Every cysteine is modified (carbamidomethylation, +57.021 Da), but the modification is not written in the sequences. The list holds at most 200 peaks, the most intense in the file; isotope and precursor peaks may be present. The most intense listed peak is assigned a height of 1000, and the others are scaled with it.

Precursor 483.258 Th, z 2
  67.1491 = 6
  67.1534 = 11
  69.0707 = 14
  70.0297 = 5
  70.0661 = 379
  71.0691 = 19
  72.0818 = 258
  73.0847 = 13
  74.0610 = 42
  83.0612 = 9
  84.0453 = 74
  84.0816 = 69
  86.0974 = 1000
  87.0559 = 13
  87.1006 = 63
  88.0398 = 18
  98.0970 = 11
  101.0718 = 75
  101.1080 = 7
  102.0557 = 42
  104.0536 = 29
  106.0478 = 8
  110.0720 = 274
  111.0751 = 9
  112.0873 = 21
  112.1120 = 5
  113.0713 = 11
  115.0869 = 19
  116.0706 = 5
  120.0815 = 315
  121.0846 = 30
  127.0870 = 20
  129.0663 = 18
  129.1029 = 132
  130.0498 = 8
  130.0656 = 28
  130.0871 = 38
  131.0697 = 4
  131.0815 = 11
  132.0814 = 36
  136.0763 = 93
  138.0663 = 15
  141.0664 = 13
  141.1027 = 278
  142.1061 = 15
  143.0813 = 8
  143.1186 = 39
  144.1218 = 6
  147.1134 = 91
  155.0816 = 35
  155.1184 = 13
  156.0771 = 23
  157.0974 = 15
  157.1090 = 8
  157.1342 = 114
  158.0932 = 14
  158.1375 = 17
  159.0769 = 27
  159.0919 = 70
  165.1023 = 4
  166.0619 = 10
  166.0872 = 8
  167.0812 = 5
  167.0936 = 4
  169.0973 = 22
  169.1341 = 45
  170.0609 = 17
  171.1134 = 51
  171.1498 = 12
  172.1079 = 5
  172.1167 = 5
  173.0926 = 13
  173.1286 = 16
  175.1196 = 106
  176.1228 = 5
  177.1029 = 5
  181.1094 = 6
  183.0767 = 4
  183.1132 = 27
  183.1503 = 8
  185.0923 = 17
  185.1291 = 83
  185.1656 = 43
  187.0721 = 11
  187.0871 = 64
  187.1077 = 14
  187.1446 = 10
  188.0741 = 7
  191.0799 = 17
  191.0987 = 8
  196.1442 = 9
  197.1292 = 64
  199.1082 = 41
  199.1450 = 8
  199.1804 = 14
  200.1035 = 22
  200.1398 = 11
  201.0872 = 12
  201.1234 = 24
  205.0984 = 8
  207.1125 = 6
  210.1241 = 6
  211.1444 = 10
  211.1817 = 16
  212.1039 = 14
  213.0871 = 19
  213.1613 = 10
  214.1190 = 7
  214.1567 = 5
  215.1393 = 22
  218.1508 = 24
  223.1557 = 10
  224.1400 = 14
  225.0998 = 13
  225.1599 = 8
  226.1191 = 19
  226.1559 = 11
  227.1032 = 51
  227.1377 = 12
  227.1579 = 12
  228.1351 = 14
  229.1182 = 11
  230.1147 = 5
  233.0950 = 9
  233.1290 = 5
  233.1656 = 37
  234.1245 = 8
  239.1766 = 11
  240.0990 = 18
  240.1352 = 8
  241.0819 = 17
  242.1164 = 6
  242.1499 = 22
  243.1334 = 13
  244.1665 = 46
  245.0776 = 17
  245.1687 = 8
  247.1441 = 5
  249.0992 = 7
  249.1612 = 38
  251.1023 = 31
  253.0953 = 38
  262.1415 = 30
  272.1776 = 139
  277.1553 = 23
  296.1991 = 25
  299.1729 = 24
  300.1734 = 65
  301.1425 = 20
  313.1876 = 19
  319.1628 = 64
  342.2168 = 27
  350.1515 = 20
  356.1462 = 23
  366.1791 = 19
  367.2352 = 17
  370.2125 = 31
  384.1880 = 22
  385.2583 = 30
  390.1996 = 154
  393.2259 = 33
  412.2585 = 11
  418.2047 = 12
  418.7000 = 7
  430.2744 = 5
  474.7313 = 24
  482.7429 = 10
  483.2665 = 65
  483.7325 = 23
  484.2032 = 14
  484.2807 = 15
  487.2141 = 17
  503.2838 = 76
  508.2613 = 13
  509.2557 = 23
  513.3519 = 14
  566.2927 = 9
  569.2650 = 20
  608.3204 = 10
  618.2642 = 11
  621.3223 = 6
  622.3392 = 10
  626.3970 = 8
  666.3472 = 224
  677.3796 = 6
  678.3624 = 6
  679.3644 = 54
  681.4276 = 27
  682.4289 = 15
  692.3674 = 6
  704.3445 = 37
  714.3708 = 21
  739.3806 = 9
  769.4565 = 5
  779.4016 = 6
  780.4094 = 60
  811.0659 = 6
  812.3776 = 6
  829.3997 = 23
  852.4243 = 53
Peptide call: LWYLAGDK (firm, 99%)
Modified residues: none; Elemental formula: C47H68N10O12; Monoisotopic mass: 964.5018 Da; Bond coverage: 7 of 7
Identified fragments: 84.0816: K-NH3 immonium, 86.0974: L/I immonium, 87.1006: L/I immonium 13C, 88.0398: D immonium, 101.1080: K immonium, 129.1029: y1-H2O+, 130.0871: y1-NH3+, 136.0763: Y immonium, 147.1134: y1+, 159.0919: W immonium, 187.0871: y4-NH3++, 242.1499: LAG internal, 262.1415: y2+, 272.1776: a2+, 300.1734: b2+, 319.1628: y3+, 390.1996: y4+, 418.2047: y7-NH3++, 503.2838: y5+, 666.3472: y6+, 852.4243: y7+

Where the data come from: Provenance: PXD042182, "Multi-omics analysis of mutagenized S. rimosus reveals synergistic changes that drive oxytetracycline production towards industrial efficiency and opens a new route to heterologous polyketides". The biological material was derived from Streptomyces rimosus subsp. rimosus. Conditions of this sample: material: cells. Enzymatic digestion was performed using trypsin. Measured on Q Exactive HF. Fragments with a clear isotope pattern were recalculated as singly charged ions.